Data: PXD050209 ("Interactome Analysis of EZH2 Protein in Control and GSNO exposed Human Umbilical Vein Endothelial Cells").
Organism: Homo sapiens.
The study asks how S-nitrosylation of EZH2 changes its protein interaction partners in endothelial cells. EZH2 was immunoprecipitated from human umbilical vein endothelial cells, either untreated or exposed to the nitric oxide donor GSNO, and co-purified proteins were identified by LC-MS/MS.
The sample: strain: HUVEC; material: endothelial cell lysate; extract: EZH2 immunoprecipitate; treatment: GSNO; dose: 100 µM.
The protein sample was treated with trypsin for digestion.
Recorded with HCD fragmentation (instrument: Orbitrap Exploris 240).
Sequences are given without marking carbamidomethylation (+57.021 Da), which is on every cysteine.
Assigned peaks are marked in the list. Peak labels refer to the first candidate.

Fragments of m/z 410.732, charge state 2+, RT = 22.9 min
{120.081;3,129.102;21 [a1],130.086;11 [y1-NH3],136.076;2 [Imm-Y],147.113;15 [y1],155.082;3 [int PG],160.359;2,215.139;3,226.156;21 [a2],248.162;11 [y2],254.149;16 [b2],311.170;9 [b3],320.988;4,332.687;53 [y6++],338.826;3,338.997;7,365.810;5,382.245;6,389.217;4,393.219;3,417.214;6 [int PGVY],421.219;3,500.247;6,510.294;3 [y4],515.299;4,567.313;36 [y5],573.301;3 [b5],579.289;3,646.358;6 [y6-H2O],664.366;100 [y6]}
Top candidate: [Formyl]-KPGVYTK 75%; K[Formyl]PGVYTK 15%
Neutral mass: 819.449 Da